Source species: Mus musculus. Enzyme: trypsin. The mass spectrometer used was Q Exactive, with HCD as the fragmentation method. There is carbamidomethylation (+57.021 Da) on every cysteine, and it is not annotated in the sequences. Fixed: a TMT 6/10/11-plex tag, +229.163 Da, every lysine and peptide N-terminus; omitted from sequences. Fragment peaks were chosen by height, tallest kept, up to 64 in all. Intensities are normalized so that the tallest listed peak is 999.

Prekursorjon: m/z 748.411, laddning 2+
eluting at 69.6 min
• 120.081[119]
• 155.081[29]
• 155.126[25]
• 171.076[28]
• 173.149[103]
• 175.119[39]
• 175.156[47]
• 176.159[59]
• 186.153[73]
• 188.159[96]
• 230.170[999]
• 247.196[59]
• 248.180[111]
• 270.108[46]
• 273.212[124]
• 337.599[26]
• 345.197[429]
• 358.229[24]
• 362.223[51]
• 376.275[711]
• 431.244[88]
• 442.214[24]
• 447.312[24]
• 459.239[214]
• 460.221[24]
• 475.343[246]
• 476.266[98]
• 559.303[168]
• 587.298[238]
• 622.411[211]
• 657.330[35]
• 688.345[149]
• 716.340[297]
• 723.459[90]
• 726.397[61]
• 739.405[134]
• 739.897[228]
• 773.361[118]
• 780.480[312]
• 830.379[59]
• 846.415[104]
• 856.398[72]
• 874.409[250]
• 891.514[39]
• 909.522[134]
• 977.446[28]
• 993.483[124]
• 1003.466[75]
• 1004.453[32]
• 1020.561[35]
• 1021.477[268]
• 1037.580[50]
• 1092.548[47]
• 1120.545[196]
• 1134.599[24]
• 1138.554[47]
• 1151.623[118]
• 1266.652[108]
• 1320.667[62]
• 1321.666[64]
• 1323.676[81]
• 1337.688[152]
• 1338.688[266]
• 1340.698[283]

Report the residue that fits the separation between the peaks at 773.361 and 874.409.
The interval measures 101.048 and matches threonine (T), residue mass 101.048.

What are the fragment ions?
376.275 y1 +K
475.343 y2 +V
622.411 y3 +F
723.459 y4 +T
780.480 y5 +G
909.522 y6 +E
1037.580 y7 +Q
1151.623 y8 +N
345.197 b1 +D
459.239 b2 +N
587.298 b3 +Q
716.340 b4 +E
773.361 b5 +G
874.409 b6 +T
1021.477 b7 +F
1120.545 b8 +V
891.514 y6-H2O
1020.561 y7-NH3
1134.599 y8-NH3
442.214 b2-NH3
856.398 b6-H2O
1003.466 b7-H2O
1004.453 b7-NH3
431.244 a2
559.303 a3
688.345 a4
846.415 a6
993.483 a7
1092.548 a8
739.405 precursor-H2O^2+
739.897 precursor-NH3^2+
120.081 immonium F
230.170 cleaved tag

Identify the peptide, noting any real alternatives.
DNQEGTFVK, very high, 99%